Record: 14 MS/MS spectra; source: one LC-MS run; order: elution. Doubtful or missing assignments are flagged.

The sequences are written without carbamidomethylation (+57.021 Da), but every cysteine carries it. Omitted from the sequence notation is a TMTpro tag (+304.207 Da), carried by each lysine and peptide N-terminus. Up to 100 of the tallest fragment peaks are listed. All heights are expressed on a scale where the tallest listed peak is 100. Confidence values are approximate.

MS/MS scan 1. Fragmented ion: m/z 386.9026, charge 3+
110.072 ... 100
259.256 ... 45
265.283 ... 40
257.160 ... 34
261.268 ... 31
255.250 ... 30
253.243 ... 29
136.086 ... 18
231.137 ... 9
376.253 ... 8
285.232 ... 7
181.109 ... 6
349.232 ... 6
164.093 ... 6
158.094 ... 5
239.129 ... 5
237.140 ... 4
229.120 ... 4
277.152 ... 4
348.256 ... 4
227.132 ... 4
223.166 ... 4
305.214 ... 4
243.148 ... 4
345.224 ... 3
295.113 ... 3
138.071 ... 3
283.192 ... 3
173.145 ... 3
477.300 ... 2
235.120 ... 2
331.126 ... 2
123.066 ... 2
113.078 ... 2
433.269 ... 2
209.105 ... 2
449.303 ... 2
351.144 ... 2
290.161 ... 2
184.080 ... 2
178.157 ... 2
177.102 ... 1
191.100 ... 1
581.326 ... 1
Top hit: ATTVHAVR (80%); alternatively another sequence or form (20%)
Peak identities:
110.072	H immonium
257.160	y2-NH3
376.253	b1
158.094	y1-NH3
348.256	a1
305.214	tag ion
345.224	y3
477.300	b2
449.303	a2

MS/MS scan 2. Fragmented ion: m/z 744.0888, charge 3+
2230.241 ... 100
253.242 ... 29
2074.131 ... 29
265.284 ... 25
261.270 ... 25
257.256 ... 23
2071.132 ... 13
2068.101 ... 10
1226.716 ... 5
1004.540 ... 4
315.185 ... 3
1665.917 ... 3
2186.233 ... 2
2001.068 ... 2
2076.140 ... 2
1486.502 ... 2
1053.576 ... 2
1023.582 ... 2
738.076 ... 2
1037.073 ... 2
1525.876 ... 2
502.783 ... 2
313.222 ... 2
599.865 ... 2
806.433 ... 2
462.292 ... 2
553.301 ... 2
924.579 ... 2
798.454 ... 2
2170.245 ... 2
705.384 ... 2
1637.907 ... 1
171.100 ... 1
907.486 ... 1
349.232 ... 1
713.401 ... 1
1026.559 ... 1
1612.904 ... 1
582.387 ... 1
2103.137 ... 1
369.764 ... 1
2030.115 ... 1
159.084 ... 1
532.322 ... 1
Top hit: KADTTTPTTSAITASR (90%)
Peak identities:
2230.241	p
1226.716	b6
1004.540	y10
1665.917	b11-H2O
738.076	p-H2O³⁺
1525.876	b9
806.433	y8
462.292	b3²⁺
553.301	y11²⁺
798.454	b10-NH3²⁺
705.384	y7
907.486	y9
1612.904	b10

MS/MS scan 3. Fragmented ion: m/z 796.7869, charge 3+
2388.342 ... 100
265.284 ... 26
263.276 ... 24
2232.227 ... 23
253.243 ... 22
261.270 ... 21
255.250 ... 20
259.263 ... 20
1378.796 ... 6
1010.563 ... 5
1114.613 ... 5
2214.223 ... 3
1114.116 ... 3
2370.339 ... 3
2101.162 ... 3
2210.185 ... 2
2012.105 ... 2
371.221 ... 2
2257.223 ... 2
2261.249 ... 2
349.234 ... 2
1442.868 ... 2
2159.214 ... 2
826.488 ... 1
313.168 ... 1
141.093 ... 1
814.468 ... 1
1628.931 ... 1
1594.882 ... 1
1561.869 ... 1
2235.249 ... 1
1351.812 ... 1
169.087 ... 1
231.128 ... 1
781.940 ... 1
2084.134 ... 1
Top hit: AQAGEGQKPSPAQLELR (90%)
Peak identities:
2388.342	p
1378.796	b8
1010.563	y9
2214.223	b16
2101.162	b15
1442.868	y10
826.488	y7
814.468	y12²⁺
781.940	b10²⁺
2084.134	b15-NH3

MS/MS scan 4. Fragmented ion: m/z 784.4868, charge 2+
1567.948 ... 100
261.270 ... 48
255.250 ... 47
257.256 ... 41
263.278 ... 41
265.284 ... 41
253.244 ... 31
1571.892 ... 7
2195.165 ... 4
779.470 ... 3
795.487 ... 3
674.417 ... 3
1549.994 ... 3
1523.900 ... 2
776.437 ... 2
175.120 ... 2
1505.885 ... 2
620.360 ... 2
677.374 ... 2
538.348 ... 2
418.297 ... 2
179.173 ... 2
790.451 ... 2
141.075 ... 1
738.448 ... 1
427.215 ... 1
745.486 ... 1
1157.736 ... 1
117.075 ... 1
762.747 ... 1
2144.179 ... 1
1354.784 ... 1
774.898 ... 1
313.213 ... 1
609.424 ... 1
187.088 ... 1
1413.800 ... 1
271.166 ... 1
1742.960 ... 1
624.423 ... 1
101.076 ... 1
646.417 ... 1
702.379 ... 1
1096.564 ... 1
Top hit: LQQVGTVSK (90%)
Peak identities:
795.487	y5
674.417	b3
538.348	y2
418.297	b1
646.417	a3

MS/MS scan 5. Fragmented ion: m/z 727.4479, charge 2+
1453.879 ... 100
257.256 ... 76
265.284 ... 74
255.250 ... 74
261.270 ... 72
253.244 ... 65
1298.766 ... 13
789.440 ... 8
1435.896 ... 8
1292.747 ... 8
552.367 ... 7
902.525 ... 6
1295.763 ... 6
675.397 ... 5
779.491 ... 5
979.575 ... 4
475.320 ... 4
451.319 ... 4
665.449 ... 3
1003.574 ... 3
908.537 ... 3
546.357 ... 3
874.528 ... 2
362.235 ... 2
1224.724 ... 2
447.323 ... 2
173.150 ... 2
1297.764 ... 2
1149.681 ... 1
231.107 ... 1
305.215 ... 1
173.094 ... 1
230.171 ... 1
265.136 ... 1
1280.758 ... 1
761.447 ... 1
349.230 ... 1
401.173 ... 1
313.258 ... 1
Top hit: GIAENITK (90%)
Peak identities:
1453.879	p
789.440	b5
552.367	y2
902.525	b6
675.397	b4
779.491	y4
979.575	y6
475.320	b2
451.319	y1
665.449	y3
1003.574	b7
908.537	y5
546.357	b3
874.528	a6
362.235	b1
447.323	a2
305.215	tag ion
761.447	a5

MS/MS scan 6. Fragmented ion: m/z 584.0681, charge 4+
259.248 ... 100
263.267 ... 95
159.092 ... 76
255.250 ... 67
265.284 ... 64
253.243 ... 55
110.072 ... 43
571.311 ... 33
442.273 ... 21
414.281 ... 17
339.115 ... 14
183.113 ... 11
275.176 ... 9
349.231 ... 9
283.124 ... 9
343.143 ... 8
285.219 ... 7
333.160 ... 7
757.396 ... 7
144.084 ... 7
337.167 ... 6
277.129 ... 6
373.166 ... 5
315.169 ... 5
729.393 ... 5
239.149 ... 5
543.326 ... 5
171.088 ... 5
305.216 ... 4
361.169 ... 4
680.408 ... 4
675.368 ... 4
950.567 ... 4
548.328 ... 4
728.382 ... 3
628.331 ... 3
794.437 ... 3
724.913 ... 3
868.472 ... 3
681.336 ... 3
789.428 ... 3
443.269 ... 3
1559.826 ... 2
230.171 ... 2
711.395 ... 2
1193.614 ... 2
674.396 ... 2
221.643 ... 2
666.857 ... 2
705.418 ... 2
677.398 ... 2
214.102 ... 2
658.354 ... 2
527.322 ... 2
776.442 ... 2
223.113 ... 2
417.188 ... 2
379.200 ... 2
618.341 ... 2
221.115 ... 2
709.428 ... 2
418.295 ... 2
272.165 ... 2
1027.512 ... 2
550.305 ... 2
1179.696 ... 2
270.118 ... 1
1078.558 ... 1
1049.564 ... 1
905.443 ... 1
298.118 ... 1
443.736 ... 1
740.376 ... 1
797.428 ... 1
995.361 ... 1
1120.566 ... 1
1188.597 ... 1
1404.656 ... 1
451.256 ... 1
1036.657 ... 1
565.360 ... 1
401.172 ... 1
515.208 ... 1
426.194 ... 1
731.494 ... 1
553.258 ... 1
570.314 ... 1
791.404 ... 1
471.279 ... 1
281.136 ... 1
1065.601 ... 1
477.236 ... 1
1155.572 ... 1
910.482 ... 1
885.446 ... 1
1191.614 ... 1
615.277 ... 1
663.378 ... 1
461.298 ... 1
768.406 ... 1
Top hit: HEWQVNGLDDIKDR (99%)
Peak identities:
159.092	W immonium
110.072	H immonium
571.311	b2
442.273	b1
414.281	a1
757.396	b3
729.393	a3
543.326	a2
305.216	tag ion
675.368	y9²⁺
950.567	y5
724.913	y10²⁺
1559.826	y11-NH3
221.643	b1²⁺
666.857	y9-NH3²⁺
705.418	y3-NH3
776.442	int DDIK
379.200	b3²⁺
618.341	y8²⁺
1065.601	y6
1155.572	b7
885.446	b4

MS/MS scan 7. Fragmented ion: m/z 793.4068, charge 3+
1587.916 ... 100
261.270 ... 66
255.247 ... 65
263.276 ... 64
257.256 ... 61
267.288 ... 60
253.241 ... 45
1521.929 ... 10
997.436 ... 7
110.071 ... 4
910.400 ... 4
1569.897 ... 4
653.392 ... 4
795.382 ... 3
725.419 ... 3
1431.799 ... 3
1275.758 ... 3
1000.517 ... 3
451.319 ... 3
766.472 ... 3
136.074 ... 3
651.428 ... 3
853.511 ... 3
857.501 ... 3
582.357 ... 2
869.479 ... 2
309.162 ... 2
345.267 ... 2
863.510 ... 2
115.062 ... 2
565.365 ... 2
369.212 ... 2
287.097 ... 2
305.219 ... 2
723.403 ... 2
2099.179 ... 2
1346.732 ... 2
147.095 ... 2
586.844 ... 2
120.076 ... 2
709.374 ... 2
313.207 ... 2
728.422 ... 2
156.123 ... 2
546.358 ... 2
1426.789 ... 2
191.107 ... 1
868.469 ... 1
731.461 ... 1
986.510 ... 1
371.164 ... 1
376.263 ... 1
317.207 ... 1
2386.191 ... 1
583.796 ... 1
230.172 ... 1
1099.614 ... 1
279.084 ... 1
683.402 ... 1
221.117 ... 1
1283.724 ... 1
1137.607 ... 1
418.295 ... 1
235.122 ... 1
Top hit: GSSGDSDSPGSSSLSLAMK (90%)
Peak identities:
997.436	b8
910.400	b7
653.392	y3
795.382	b6
451.319	y1
766.472	y4
853.511	y5
582.357	y2

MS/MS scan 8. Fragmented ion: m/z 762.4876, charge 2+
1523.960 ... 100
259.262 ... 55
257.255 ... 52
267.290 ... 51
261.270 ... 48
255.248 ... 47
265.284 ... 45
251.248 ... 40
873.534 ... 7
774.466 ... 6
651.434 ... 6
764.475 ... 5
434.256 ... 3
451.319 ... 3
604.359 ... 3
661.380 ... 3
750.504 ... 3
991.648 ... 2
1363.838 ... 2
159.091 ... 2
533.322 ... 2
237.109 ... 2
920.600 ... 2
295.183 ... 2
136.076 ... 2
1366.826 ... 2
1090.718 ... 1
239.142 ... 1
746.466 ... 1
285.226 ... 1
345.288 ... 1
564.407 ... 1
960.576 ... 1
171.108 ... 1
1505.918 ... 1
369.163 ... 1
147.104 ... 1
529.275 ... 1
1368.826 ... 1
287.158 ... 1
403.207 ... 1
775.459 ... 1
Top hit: EVAGLVSLK (90%)
Peak identities:
1523.960	p
873.534	b6
774.466	b5
651.434	y3
434.256	b1
451.319	y1
604.359	b3
661.380	b4
750.504	y4
991.648	y7
533.322	b2
920.600	y6
1090.718	y8
746.466	a5
564.407	y2
960.576	b7

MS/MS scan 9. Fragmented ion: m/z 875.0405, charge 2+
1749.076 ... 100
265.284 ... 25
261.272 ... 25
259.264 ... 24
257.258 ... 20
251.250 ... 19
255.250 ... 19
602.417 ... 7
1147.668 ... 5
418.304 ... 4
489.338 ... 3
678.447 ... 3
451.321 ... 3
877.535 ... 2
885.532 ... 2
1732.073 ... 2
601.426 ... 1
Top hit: LALPADSVNIK (90%)
Peak identities:
1749.076	p
602.417	b3
1147.668	y8
418.304	b1
489.338	b2
678.447	y3
451.321	y1
885.532	b6

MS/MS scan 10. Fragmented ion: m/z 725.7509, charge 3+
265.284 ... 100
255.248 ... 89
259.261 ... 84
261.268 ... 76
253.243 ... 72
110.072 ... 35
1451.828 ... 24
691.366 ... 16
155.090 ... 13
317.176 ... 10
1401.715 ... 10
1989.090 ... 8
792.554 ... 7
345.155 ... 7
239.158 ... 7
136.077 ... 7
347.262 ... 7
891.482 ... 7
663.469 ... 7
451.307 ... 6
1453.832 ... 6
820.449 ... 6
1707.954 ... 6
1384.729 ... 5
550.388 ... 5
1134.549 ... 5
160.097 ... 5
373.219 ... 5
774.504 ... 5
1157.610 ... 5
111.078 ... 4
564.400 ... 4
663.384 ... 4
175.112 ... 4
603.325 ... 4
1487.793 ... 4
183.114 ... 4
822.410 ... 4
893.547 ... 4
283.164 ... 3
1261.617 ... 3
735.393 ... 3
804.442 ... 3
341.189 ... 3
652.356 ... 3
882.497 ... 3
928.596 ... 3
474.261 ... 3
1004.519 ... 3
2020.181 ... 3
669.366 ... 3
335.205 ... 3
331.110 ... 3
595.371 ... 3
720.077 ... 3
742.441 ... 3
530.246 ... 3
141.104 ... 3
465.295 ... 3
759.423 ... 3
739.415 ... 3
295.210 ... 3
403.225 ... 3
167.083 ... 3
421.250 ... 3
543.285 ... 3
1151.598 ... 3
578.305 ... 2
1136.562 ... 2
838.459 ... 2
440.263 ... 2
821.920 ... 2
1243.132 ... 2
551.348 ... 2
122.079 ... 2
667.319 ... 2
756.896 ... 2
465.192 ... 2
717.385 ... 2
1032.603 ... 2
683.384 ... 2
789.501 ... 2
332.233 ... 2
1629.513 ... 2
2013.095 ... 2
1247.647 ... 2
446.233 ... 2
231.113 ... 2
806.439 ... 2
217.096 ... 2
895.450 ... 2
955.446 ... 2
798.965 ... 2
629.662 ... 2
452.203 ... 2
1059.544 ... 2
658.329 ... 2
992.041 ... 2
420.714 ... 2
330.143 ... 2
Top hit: EQELSWGLHQIVK (90%)
Peak identities:
110.072	H immonium
691.366	b3
891.482	b5
663.469	y3
1384.729	b9
550.388	y2
774.504	y4-NH3
804.442	b4
928.596	y5
720.077	p-NH3³⁺
756.896	b10²⁺
1247.647	b8
798.965	y11-NH3²⁺
1059.544	b6-H2O

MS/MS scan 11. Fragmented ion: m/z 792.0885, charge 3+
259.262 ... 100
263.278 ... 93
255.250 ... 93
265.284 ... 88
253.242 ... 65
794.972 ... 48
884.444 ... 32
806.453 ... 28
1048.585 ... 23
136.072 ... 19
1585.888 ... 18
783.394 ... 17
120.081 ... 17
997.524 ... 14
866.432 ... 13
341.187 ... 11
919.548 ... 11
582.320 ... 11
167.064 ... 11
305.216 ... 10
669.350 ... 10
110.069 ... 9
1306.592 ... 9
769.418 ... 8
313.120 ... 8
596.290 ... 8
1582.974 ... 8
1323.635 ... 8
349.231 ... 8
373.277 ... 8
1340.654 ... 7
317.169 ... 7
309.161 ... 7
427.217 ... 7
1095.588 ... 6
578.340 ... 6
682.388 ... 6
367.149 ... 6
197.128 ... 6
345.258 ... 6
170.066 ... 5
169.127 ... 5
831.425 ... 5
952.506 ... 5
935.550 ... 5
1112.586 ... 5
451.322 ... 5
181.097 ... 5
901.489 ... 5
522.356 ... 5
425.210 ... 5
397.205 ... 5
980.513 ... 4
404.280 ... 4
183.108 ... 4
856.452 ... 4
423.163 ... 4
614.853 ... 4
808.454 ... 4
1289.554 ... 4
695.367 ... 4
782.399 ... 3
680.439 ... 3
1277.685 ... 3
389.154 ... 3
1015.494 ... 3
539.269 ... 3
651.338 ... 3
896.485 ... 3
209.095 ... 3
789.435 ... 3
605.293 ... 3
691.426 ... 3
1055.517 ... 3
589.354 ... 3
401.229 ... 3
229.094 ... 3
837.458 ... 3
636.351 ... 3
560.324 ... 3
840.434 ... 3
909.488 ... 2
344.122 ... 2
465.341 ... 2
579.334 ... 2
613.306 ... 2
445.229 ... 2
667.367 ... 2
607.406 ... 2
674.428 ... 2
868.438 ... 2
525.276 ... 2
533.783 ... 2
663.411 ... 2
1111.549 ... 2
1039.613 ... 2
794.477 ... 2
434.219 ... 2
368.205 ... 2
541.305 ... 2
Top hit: VSSIDLEPTIDMSCAK (80%); alternatively VSSIDLEPTIMDSCAK (10%)
Peak identities for the first candidate:
806.453	b5
1048.585	b7
919.548	b6
305.216	tag ion
769.418	y4
578.340	b3
682.388	y3
451.322	y1
522.356	y2
404.280	b1
1015.494	y6
691.426	b4
1111.549	y7-NH3

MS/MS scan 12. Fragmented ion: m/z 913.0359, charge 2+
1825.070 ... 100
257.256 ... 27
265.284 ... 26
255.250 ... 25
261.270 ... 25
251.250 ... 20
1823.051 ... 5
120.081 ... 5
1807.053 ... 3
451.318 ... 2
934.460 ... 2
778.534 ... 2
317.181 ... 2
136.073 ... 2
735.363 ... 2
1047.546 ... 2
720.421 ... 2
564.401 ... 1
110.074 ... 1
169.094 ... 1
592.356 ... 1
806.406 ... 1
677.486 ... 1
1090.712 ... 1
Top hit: WEDAQITLLK (90%)
Peak identities:
1825.070	p
451.318	y1
934.460	b5
778.534	y4
735.363	b3
1047.546	b6
564.401	y2
806.406	b4
677.486	y3
1090.712	y7

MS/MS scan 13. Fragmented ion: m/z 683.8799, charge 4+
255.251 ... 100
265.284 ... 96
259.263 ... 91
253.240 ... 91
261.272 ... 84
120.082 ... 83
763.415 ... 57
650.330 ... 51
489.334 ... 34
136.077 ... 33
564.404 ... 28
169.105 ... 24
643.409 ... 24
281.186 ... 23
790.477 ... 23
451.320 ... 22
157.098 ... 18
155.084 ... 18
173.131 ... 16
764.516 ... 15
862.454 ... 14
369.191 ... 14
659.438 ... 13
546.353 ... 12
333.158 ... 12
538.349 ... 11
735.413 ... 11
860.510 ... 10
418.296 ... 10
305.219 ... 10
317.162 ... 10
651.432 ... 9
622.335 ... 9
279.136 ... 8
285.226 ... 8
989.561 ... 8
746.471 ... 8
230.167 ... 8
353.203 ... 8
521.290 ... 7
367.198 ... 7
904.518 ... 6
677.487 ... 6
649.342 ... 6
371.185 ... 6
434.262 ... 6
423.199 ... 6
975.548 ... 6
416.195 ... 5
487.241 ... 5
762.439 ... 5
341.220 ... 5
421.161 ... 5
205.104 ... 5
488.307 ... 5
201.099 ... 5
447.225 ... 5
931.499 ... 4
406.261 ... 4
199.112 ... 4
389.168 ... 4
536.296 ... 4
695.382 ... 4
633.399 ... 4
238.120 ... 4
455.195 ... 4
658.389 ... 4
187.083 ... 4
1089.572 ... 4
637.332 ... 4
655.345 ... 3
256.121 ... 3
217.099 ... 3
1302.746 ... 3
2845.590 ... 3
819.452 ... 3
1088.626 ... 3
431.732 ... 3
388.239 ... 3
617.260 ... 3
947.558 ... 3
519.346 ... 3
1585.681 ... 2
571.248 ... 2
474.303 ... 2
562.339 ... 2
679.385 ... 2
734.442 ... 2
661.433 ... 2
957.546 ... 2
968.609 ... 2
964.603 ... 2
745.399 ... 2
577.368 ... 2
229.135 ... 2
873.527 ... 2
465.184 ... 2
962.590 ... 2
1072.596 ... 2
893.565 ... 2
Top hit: ESEIPASAVQTPSYGFSLLK (99%)
Peak identities:
120.082	F immonium
763.415	b4
650.330	b3
136.077	Y immonium
564.404	y2
451.320	y1
764.516	y4
622.335	a3
521.290	b2
677.487	y3
434.262	b1
931.499	b6
406.261	a1
455.195	int SYGF
658.389	y9²⁺
1089.572	b8
968.609	y6
745.399	b4-H2O

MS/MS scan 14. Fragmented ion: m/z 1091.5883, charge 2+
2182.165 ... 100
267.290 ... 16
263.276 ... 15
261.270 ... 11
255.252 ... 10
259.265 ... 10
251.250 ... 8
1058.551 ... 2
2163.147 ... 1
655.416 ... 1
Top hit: DGFSFSIPVSADGFK (60%); alternatively another sequence or form (40%)
Peak identities:
2182.165	p
1058.551	b7
655.416	y3

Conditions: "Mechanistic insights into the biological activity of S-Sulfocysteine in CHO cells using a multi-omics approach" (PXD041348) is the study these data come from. The sample comes from Cricetulus griseus. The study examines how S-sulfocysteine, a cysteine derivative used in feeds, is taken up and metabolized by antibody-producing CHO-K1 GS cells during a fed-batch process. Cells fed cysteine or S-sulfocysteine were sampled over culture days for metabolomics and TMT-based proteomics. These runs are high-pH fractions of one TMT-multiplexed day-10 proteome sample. Cell pellets lysed in RIPA, reduced/alkylated, on-bead trypsin digestion (KingFisher), TMTpro 16plex labeling, mixed, high-pH reversed-phase fractionation; nanoLC on Aurora C18 column with timsTOF Pro in DDA-PASEF positive mode. Experimental condition: run type: fraction series; strain: CHO-K1 GS; material: cells; extract: tryptic peptides, high pH reversed-phase fraction; fraction: fraction 3. The protein sample was treated with trypsin for digestion. Tandem mass spectra were obtained on timsTOF Pro.